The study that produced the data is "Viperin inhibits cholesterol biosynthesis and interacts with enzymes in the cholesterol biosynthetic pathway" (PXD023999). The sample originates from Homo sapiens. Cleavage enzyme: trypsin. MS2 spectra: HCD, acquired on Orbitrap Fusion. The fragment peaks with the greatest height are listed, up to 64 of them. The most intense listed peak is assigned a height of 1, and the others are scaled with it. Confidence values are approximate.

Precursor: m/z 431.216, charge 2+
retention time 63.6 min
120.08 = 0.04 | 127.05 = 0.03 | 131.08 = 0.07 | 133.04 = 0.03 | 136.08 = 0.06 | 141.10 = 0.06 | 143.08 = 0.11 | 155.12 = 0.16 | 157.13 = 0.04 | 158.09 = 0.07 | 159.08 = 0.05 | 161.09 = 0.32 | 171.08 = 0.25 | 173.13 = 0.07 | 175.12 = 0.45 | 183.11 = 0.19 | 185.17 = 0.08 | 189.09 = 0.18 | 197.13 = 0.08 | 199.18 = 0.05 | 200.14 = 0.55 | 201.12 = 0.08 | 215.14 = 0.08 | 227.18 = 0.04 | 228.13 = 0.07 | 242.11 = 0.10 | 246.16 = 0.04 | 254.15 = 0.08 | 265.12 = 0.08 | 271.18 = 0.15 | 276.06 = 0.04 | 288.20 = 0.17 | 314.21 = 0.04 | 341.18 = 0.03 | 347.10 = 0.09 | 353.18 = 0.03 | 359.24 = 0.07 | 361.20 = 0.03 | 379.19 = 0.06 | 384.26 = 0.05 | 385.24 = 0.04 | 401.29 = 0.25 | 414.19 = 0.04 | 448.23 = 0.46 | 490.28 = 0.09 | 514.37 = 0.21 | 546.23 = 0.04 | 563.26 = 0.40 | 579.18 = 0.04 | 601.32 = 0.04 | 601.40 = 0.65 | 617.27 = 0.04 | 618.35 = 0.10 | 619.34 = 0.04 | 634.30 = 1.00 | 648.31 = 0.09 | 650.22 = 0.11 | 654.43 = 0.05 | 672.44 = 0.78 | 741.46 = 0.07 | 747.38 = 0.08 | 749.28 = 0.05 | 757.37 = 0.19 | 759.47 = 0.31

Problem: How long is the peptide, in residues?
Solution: Length: 7 residues.

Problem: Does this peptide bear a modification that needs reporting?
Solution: Yes, list carbamidomethylation on C5.

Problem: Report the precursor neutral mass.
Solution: 860.417 Da, which is the difference m/z − 1.00728 multiplied by 2.

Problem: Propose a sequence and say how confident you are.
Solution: {"NLADC[+57.0215]LR": "99%"}

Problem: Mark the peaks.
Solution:
- y1, 175.12
- y2, 288.20
- y3, 448.23
- y4, 563.26
- y5, 634.30
- y6, 747.38
- b2, 228.13
- y1-NH3, 158.09
- y4-NH3, 546.23
- y5-NH3, 617.27
- a2, 200.14
- a3, 271.18
- int ADC[+57.0215], 347.10
- imm. C(cam), 133.04
Probably mixed in: TSASIILR [z=2] - b2 189.09, y3 401.29, y4 514.37, y5 601.40, y6 672.44, y7 759.47